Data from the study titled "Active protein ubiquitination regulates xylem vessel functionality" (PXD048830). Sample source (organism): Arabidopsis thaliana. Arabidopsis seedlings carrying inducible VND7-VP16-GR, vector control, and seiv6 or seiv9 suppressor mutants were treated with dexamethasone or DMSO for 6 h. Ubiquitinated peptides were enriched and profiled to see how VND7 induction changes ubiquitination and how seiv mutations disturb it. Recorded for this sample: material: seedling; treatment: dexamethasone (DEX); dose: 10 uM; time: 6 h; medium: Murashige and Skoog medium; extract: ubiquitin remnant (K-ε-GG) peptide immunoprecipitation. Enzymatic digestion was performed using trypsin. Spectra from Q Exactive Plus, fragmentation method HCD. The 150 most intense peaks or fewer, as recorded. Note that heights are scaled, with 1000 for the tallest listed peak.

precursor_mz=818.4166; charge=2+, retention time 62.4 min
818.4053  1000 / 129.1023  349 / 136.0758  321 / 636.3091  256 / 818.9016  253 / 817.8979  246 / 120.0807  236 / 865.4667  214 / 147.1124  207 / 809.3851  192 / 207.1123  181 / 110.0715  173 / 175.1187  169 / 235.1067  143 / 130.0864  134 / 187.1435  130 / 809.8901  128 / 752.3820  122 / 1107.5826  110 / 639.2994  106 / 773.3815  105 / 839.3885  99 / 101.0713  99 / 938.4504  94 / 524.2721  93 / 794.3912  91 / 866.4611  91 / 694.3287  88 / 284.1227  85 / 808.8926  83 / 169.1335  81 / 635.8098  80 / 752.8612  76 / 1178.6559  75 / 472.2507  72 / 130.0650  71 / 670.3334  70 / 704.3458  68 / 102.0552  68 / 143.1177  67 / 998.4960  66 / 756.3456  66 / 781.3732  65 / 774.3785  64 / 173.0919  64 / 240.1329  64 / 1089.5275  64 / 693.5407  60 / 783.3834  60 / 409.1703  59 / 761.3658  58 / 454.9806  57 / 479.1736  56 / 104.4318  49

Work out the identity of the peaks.
102.0552: imm. E, 120.0807: imm. F, 129.1023: y1-H2O, 130.0864: y1-NH3, 147.1124: y1, 524.2721: y4, 639.2994: y5, 752.3820: y6, 752.8612: y12-H2O++, 865.4667: y7, 1178.6559: y9

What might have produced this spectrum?
LDDNAK[+114.0429]LLDFTEK - high, 99%

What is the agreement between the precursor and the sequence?
The expected m/z is 818.4149, making the error +2.1 ppm.

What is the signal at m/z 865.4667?
m/z: 865.4667 | Ion: y7 | Description: the last 7 residues (LLDFTEK), charge 1+